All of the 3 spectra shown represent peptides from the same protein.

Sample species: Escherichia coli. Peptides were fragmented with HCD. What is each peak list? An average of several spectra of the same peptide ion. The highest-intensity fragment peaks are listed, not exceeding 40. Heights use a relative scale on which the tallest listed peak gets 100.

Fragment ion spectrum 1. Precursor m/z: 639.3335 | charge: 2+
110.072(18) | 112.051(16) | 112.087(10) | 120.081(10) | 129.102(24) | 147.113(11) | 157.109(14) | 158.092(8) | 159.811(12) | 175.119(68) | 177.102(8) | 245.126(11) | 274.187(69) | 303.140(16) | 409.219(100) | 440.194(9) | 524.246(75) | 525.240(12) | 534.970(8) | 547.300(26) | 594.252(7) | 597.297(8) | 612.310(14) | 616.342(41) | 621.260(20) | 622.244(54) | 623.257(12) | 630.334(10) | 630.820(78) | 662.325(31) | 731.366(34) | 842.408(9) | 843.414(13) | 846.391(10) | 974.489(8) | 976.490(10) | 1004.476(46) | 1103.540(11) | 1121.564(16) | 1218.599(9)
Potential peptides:
* RFKDDVNEVR, confident
Peak labels: y1 +R (175.119); y2 +V (274.187); y5 +VNE (616.342); y6 +D (731.366); y7 +D (846.391); y8 +K (974.489); y9 +F (1121.564); b4 (547.300); b5 +D (662.325); b8 +VNE (1004.476); b9 +V (1103.540); y1-H2O (157.109); y1-NH3 (158.092); a8 (976.490); p-H2O++ (630.334); p-NH3++ (630.820); Imm-R-NH3 (112.087); Imm-F (120.081)

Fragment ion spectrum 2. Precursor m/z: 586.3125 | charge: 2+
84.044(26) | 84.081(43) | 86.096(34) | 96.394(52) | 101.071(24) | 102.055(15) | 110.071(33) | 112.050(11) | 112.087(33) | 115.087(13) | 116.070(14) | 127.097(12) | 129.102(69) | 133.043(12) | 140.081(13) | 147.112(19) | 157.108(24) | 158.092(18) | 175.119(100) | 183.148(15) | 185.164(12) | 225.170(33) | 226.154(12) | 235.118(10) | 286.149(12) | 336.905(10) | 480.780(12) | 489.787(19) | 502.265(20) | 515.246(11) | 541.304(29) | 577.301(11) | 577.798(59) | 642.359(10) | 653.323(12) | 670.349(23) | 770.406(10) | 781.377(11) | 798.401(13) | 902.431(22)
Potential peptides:
* RLAAEEQAQR, confident
Peak labels: y1 +R (175.119); y4 +QAQ (502.265); y8 (902.431); b5 (541.304); b6 +E (670.349); b7 +Q (798.401); y1-H2O (157.108); y1-NH3 (158.092); y2-NH3 (286.149); b6-NH3 (653.323); b7-NH3 (781.377); a6 (642.359); a7 (770.406); p-H2O++ (577.301); p-NH3++ (577.798); Imm-E-H2O (84.044); Imm-L/I (86.096); Imm-Q (101.071); Imm-E (102.055); Imm-R-NH3 (112.087)

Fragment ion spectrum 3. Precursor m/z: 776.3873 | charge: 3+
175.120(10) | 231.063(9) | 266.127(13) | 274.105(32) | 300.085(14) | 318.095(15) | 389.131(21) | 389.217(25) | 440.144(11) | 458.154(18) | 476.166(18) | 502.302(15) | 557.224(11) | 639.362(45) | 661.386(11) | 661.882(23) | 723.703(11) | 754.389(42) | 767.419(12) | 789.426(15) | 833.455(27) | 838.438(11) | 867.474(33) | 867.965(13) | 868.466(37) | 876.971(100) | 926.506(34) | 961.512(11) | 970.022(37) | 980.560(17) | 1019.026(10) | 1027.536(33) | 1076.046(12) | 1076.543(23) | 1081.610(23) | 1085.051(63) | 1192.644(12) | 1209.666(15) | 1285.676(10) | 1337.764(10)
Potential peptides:
* SADDSVSAQEKQTLIDHLNQK, confident
Peak labels: y3 +NQK (389.217); y4 +L (502.302); y5 +H (639.362); y6 +D (754.389); y7 +I (867.474); y8 +L (980.560); y9 +T (1081.610); y10 +Q (1209.666); y11 +K (1337.764); y14++ +AQE (833.455); y15++ +S (876.971); y16++ +V (926.506); y17++ +S (970.022); y18++ +D (1027.536); y19++ +D (1085.051); y19+++ (723.703); b3 +SAD (274.105); b4 +D (389.131); b5 +S (476.166); y10-NH3 (1192.644); y13-NH3++ (789.426); y15-H2O++ (867.965); y15-NH3++ (868.466); y17-NH3++ (961.512); y18-NH3++ (1019.026); y19-H2O++ (1076.046); y19-NH3++ (1076.543); b5-H2O (458.154); b6-H2O (557.224); internal-DD (231.063); internal-DDS-H2O (300.085); internal-DDS (318.095)

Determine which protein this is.
Translation initiation factor IF-2 (infB, P0A705).

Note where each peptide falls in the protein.
SADDSVSAQEKQTLIDHLNQK (32-52), RLAAEEQAQR (101-110), RFKDDVNEVR (847-856).

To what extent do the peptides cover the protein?
Coverage = 41/890 residues = 5%.